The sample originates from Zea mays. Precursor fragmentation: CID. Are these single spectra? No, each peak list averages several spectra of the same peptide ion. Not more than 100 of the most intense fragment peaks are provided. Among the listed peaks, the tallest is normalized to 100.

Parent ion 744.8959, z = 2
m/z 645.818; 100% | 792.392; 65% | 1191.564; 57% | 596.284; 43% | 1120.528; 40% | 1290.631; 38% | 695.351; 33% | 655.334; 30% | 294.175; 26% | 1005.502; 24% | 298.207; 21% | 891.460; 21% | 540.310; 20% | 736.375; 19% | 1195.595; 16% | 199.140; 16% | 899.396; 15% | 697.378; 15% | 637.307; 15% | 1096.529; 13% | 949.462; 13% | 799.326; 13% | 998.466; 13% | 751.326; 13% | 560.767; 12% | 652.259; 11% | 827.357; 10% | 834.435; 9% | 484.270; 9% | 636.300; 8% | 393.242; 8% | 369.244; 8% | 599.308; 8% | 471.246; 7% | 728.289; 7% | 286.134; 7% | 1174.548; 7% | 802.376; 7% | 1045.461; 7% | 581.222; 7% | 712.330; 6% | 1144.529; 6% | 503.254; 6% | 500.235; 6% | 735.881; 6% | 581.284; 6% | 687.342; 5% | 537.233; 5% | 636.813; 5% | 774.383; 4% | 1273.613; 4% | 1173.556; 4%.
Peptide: VVVADNVHDFVFK
Reliability: 99%
Lower-ranked matches: n/a
Modifications: none; Theoretical neutral mass: 1487.7773 Da; Intensity explained: 82%; Protein's organism: Zea mays; Order not fixed by the main ion series: F12-K13
Peaks accounted for: 199.140 = b2; 286.134 = internal-VAD; 294.175 = y2; 298.207 = b3; 369.244 = b4; 393.242 = y3; 484.270 = b5; 503.254 = y8^2; 540.310 = y4; 560.767 = y9^2; 581.284 = b6-17; 596.284 = y10^2; 636.813 = y11-18^2; 637.307 = y11-17^2; 645.818 = y11^2; 655.334 = y5; 695.351 = y12^2; 697.378 = b7; 735.881 = parent-18^2; 736.375 = parent-17^2; 774.383 = y6-18; 792.392 = y6; 834.435 = b8; 891.460 = y7; 949.462 = b9; 1005.502 = y8; 1096.529 = b10; 1120.528 = y9; 1173.556 = y10-18; 1191.564 = y10; 1195.595 = b11; 1273.613 = y11-17; 1290.631 = y11